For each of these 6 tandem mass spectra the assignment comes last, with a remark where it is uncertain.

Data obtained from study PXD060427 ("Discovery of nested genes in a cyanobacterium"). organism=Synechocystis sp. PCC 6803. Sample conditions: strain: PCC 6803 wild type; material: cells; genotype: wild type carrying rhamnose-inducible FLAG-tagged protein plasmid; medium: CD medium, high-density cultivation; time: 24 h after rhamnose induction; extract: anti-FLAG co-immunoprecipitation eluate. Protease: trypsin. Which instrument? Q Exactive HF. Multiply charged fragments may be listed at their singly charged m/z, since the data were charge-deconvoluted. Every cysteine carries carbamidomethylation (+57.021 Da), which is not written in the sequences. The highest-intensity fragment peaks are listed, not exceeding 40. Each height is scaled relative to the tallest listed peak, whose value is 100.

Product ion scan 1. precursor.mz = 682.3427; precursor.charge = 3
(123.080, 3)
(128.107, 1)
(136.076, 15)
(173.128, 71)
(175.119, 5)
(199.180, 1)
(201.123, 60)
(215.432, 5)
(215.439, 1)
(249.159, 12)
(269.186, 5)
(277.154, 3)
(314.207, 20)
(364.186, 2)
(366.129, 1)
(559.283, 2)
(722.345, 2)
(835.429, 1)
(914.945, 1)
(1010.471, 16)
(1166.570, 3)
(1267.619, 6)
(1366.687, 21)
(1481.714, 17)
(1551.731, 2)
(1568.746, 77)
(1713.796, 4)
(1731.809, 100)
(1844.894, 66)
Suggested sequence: not identified
Observed mass: 2044.006 Da

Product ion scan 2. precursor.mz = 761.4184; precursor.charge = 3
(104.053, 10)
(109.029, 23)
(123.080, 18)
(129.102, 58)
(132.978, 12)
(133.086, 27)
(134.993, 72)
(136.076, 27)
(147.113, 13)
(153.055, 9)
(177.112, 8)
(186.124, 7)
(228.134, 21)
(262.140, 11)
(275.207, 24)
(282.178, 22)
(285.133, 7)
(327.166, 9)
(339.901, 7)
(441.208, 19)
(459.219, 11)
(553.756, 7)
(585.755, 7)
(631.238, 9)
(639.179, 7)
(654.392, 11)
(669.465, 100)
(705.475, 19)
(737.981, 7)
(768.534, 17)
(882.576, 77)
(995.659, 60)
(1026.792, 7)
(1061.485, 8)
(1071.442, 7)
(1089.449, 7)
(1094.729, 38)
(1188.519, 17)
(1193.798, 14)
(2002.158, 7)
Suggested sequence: ESKNPEM(+15.99)QEVVINVPLAIKK [90%]
PTMs: oxidation on M7 | Theoretical neutral mass: 2281.2352 Da | Backbone bonds with an ion: 9 of 19 | From protein: Photosystem I reaction center subunit III (psaF, P29256) | Residues: 114-133 | Observed mass: 2281.233 Da
Matched peaks: 669.465 [y6], 882.576 [y8], 995.659 [y9], 129.102 [y1-H2O], 1094.729 [y10], 275.207 [y2], 282.178 [internal PLA], 228.134 [internal IN], 441.208 [b4-H2O], 1188.519 [b10], 768.534 [y7], 1193.798 [y11], 147.113 [y1], 459.219 [b4], 104.053 [imm. M], 327.166 [b3-H2O], 631.238 [internal PEM(+15.99)QE], 1071.442 [b9-H2O], 585.755 [b10-H2O 2+], 1089.449 [b9], 2002.158 [y18-CH4SO]

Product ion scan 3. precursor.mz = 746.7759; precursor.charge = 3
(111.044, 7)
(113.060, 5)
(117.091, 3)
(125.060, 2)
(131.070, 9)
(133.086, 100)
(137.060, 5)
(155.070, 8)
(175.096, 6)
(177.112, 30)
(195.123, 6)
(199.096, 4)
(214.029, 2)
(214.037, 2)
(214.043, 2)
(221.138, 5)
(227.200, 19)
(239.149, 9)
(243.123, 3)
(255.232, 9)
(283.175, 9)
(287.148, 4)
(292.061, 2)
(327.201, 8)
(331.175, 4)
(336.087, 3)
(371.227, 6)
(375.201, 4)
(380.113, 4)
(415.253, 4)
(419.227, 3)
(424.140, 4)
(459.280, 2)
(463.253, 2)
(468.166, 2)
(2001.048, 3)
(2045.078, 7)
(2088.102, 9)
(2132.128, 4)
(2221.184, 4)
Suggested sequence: not identified
Observed mass: 2237.306 Da

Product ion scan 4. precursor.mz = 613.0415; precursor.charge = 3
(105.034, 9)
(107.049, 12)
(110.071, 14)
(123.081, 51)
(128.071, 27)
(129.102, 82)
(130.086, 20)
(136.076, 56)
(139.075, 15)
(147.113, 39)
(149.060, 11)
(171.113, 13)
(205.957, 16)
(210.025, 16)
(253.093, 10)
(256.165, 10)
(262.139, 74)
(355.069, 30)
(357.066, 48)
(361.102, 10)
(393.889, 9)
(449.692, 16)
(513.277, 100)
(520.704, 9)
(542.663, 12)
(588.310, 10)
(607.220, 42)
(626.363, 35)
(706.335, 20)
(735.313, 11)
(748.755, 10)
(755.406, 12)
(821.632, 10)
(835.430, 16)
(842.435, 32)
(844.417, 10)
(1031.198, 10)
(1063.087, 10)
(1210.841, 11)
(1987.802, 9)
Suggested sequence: unassigned
Observed mass: 1836.103 Da

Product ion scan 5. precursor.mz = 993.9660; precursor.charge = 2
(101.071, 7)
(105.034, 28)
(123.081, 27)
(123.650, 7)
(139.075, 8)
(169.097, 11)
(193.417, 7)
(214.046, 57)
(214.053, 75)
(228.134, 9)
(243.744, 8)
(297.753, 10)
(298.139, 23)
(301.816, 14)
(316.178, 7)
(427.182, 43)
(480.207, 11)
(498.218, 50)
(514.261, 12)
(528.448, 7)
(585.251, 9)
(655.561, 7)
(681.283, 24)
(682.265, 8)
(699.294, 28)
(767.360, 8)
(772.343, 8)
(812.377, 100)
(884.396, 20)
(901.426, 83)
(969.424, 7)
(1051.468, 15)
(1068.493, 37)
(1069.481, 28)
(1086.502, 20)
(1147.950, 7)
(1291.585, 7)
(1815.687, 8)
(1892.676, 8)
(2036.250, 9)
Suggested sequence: LSQNAEENTVPAEEASNIA [60%]
Observed mass: 1985.917 Da
Matched peaks: 901.426 [y9], 498.218 [internal PAEEA], 427.182 [internal PAEE], 1068.493 [b10-H2O], 1069.481 [b10-NH3], 298.139 [internal PAE], 1086.502 [b10], 884.396 [y9-NH3], 514.261 [b5], 585.251 [internal PAEEAS], 772.343 [b7], 101.071 [imm. Q], 969.424 [b9-H2O]

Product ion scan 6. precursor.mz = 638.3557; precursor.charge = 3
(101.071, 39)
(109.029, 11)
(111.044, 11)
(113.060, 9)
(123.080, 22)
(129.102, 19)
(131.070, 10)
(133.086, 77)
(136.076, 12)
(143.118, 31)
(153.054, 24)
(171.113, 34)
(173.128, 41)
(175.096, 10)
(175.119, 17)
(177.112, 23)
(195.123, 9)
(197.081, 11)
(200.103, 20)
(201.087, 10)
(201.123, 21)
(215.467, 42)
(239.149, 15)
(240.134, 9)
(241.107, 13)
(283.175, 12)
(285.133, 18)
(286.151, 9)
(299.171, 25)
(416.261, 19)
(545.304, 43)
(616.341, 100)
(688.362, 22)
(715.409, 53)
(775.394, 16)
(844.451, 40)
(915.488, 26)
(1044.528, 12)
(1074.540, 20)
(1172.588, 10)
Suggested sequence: unknown
Observed mass: 1912.045 Da